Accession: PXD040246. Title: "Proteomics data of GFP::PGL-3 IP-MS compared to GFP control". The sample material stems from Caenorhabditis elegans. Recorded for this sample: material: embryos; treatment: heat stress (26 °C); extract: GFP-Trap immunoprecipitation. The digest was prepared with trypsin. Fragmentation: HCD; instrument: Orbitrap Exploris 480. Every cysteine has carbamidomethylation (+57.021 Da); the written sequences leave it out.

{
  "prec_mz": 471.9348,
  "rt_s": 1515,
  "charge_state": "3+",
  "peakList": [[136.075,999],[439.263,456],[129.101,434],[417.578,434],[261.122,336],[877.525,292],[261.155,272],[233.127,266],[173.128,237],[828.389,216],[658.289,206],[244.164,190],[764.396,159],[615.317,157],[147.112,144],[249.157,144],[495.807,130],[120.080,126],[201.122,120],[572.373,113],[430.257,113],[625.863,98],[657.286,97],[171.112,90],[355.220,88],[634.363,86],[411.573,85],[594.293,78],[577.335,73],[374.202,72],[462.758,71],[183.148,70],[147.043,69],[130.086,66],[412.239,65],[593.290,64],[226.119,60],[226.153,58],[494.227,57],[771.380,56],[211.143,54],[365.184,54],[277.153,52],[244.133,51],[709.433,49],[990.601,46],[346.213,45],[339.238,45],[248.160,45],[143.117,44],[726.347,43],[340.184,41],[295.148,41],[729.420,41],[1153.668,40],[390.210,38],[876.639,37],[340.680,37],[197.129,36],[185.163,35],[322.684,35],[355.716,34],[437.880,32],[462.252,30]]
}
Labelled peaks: y1-H2O at 129.10; y1-NH3 at 130.09; immonium Y at 136.08; y1 at 147.11; int VT-CO at 173.13; int IP-CO at 183.15; int VT at 201.12; int IP at 211.14; y2-H2O at 226.15; a2 at 233.13; y2 at 244.16; int YI-CO at 249.16; b2 at 261.12; int YI at 277.15; y6-H2O²⁺ at 346.21; y6²⁺ at 355.22; y11³⁺ at 417.58; y8-H2O²⁺ at 430.26; y8²⁺ at 439.26; y9²⁺ at 495.81; y5 at 572.37; y10²⁺ at 577.34; y11²⁺ at 625.86; int PAHVTK at 634.36; y6 at 709.43; y8 at 877.53; y9 at 990.60; y10 at 1153.67
Call: YPYIPAHVTKPK
Reliability: confident
Modified residues: none | Formula: C69H104N16O16 | Calculated mass: 1412.7816 Da | Cleavages seen: 8 of 11 | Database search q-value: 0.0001 | Protein: Cleavage and polyadenylation specificity factor subunit 5 (cfim-1, Q93716) | Residues: 155-166 | Residues whose order the peaks leave open: P5-A6, V8-K10